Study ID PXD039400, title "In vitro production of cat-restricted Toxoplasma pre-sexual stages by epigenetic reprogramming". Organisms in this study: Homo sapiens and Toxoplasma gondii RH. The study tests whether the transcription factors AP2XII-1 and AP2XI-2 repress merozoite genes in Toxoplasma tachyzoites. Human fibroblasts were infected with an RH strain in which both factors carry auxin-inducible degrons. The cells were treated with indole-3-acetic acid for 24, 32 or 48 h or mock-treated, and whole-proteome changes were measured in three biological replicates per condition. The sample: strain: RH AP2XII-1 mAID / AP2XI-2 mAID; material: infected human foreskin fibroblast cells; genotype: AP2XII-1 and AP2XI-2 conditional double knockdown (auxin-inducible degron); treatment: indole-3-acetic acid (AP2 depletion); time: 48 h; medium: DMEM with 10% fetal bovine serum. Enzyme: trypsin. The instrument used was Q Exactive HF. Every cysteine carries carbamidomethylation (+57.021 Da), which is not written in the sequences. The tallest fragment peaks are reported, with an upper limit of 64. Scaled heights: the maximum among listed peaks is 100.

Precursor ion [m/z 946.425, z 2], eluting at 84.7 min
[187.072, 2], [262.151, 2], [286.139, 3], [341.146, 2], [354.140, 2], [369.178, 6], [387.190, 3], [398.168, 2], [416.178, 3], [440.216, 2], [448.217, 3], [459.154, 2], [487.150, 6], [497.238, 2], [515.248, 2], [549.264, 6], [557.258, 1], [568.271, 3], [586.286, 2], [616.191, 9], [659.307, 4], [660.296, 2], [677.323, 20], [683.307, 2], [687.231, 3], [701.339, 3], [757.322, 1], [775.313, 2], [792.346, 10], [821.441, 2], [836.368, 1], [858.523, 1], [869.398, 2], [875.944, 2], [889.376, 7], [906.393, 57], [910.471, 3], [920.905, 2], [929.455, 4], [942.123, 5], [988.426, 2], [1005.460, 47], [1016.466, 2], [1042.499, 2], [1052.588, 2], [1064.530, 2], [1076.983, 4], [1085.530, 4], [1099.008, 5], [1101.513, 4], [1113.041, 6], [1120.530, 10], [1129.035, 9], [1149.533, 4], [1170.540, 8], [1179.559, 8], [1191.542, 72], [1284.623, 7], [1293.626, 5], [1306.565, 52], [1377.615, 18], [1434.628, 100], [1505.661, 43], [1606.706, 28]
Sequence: DAVTAGADWVNDQTGESR
Posterior probability: 0.99
Also possible: none
Elemental formula: C77H118N24O32
Monoisotopic mass: 1890.8344 Da
Bonds covered: 14 of 17
Protein: Dihydropteroate synthase (BN1205_074700, B6KBG5)
Location: 537-554
Organism: Toxoplasma gondii
Measured neutral mass: 1890.835 Da
Residues the ladder does not order: D1-A2, G15-E16, S17-R18
Marked peaks: 187.072 is b2; 262.151 is y2; 286.139 is b3; 369.178 is b4-H2O; 387.190 is b4; 416.178 is internal-QTGE; 440.216 is b5-H2O; 448.217 is y4; 497.238 is b6-H2O; 515.248 is b6; 549.264 is y5; 568.271 is b7-H2O; 586.286 is b7; 659.307 is y6-H2O; 660.296 is y6-NH3; 677.323 is y6; 683.307 is b8-H2O; 792.346 is y7; 889.376 is y8-NH3; 906.393 is y8; 988.426 is y9-NH3; 1005.460 is y9; 1191.542 is y10; 1306.565 is y11; 1377.615 is y12; 1434.628 is y13; 1505.661 is y14; 1606.706 is y15